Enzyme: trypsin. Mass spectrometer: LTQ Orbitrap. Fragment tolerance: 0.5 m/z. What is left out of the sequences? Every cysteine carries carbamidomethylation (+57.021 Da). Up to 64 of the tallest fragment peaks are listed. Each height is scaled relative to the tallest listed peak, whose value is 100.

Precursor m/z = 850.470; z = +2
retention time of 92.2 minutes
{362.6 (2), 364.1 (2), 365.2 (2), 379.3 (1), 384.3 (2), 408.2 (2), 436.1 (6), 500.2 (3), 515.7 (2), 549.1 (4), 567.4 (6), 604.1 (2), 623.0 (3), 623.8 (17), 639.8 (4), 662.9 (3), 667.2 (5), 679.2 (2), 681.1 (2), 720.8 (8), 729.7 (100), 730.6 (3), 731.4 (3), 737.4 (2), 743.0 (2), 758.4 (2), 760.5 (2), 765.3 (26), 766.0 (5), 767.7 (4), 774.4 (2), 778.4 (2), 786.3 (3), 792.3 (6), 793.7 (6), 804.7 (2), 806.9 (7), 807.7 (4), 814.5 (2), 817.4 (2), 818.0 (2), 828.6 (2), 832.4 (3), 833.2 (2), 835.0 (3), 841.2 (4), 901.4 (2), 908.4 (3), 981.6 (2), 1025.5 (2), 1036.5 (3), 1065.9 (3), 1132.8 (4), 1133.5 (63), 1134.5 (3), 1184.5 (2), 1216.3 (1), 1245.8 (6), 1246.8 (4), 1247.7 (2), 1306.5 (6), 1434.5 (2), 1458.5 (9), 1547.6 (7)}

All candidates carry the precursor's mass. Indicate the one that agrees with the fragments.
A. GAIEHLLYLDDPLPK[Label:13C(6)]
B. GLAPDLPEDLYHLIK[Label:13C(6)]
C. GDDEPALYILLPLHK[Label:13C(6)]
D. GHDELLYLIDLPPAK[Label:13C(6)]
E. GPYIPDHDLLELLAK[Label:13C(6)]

Final answer: B, GLAPDLPEDLYHLIK[Label:13C(6)]. Matched b and y ion counts: 5 for A, 18 for B, 3 for C, 3 for D and 2 for E.

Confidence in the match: 99%
Labelled peaks: 436.1 (b5-H2O); 623.8 (y10++); 679.2 (y5); 729.7 (y12++); 765.3 (y13++ or a8); 792.3 (y6); 908.4 (b9); 1036.5 (y8); 1133.5 (y9); 1134.5 (y9 isotope); 1434.5 (b13); 1458.5 (y12); 1547.6 (b14)